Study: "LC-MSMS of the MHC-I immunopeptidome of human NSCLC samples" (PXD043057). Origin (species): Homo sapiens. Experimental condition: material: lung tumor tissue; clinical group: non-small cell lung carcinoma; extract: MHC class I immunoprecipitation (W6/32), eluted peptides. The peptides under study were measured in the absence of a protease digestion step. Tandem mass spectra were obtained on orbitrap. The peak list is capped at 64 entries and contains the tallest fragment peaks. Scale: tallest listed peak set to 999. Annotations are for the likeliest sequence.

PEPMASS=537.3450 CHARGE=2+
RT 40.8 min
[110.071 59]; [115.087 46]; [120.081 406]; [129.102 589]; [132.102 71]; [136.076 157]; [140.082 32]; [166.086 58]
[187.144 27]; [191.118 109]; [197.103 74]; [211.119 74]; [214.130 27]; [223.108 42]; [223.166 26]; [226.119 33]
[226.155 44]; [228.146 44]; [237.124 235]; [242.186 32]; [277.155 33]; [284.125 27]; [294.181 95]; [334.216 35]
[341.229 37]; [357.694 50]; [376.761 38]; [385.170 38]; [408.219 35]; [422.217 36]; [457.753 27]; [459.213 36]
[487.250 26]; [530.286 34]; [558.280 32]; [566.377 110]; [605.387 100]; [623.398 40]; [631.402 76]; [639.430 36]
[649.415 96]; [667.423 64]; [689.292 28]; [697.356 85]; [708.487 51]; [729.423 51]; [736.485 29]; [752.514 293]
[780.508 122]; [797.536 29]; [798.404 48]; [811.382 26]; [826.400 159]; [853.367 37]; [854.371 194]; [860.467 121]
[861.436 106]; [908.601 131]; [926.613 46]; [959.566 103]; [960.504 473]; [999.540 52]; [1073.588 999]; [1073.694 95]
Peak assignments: 120.08 is imm F, 166.09 is y1, 211.12 is b2-17, 228.15 is b2, 277.16 is y2-17, 294.18 is y2, 334.22 is b6^2+, 341.23 is b3, 566.38 is b5, 639.43 is a6, 649.42 is b6-18, 667.42 is b6, 752.51 is a7, 780.51 is b7, 908.60 is b8
Match: ARIPKTLKF
Match confidence: near certain, 99%
Molecular formula: C51H88N14O11
Protein match: Tumor necrosis factor receptor superfamily member 10C (TNFRSF10C, O14798)
Location: 2-10
Species: Homo sapiens
Precursor neutral mass: 1072.675 Da
Stretches of unproven order: A1-R2, P4-K5